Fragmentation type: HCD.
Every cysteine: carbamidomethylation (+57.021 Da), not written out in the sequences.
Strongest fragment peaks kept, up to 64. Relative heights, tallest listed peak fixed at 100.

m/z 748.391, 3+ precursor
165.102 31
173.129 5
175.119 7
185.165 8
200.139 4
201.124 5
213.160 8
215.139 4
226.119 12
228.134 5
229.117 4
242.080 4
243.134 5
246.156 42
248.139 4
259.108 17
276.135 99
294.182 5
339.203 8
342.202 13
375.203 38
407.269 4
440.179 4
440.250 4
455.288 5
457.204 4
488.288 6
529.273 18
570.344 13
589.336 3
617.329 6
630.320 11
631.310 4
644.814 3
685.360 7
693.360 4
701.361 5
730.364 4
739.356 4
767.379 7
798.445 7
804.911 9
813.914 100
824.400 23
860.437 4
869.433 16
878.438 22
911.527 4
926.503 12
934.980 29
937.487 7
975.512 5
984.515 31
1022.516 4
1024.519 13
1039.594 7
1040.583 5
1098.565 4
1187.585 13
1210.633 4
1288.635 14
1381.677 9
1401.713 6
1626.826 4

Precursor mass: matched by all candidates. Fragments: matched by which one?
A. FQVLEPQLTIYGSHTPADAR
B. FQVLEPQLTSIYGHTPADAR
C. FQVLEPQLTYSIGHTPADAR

Which one? C, FQVLEPQLTYSIGHTPADAR. A count of matched b and y ions gives 19 for A, 20 for B and 22 for C.

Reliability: confident
Peaks accounted for: int(SI-CO) 173.13 | y1+ 175.12 | int(VL-CO) 185.17 | int(QV-CO) 200.14 | int(SI) 201.12 | int(VL) 213.16 | int(LT) 215.14 | int(PQ) 226.12 | int(QV) 228.13 | int(LE) 243.13 | y2+ 246.16 | a2+ 248.14 | b2-NH3+ 259.11 | b2+ 276.14 | int(PQL) 339.20 | int(VLE) 342.20 | b3+ 375.20 | int(PQLT) 440.25 | b4+ 488.29 | y5+ 529.27 | a5+ 589.34 | b5+ 617.33 | y6+ 630.32 | y12++ 644.81 | y13++ 701.36 | y7+ 767.38 | y15-H2O++ 804.91 | y15++ 813.91 | y8+ 824.40 | y16-H2O++ 869.43 | y16++ 878.44 | y17++ 934.98 | y9+ 937.49 | y18-H2O++ 975.51 | y18++ 984.52 | y10+ 1024.52 | y11+ 1187.59 | y12+ 1288.64 | y13+ 1401.71 | y15+ 1626.83